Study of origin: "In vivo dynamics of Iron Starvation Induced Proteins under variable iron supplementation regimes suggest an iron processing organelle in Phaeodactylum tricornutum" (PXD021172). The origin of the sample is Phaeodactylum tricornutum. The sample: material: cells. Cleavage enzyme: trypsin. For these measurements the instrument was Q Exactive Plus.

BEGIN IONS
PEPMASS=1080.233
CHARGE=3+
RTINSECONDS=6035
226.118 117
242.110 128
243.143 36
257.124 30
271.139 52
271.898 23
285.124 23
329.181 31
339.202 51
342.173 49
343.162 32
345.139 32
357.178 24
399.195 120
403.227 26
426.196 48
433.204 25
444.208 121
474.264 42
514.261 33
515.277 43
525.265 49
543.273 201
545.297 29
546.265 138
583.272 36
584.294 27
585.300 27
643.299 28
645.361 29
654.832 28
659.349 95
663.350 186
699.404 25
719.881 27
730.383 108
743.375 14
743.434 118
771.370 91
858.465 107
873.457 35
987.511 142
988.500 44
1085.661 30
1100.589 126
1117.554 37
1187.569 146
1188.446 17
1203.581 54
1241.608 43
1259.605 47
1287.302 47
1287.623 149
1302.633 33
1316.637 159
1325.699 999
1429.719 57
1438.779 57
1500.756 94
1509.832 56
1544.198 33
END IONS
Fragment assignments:
mz,ion
403.227,y3
474.264,y4
545.297,y5
743.434,y7
858.465,y8
987.511,y9
1100.589,y10
1325.699,y12
663.350,y12(2+)
1438.779,y13
719.881,y13(2+)
1509.832,y14
329.181,b4
444.208,b5
543.273,b6
771.370,b8
1203.581,b12
1302.633,b13
654.832,y12-17(2+)
426.196,b5-18
525.265,b6-18
515.277,a6
743.375,a8
226.118,int PQ
257.124,int NAA
339.202,int LPQ
343.162,int GADV
345.139,int TGAD
433.204,int PYAT
583.272,int PQLED
645.361,int PYATVL
Match: VTGADVPMPYATVLENAALPQLEDVVAAVER
Probability: 99%
PTMs: none; Calculated mass: 3237.6591 Da; Intensity explained: 61%; Cleavages seen: 16 of 30; Protein match: Pyruvate dehydrogenase E1 component subunit beta (PTTT1_LOCUS12162, A0A8J9T1Q3); Organism: Phaeodactylum tricornutum; Precursor neutral mass: 3237.677 Da